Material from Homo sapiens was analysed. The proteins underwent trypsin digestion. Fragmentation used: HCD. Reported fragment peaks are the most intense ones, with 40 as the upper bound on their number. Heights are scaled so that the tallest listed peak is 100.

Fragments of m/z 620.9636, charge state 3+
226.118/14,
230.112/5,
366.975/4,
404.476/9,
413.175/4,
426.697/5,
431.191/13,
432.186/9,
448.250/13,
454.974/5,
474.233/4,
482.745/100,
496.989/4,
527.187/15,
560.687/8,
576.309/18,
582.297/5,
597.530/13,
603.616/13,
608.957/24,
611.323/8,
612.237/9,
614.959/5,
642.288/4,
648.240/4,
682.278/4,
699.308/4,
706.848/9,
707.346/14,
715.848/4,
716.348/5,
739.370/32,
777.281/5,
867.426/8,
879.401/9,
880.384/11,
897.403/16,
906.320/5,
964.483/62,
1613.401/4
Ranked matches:
1. QTSNPNGPTPQYQTTAR (0.99)
Modified residues: none | Theoretical neutral mass: 1859.8762 Da | Mass error: -3.9 ppm | Share of listed intensity explained: 71% | Organism: Homo sapiens | Neutral mass: 1859.869 Da | Order not shown by the fragments: Q1-T2, S3-N4, P5-N6, P8-T9, T14-R17
Explained peaks:
448.250: y4
576.309: y5
739.370: y6
867.426: y7
964.483: y8
482.745: y8++
715.848: y13++
230.112: b2
431.191: b4
642.288: b6
699.308: b7
897.403: b9
474.233: y8-NH3++
706.848: y13-H2O++
707.346: y13-NH3++
413.175: b4-H2O
682.278: b7-NH3
879.401: b9-H2O
880.384: b9-NH3
614.959: precursor-H2O+++
226.118: internal PQ
716.348: y13++ M+1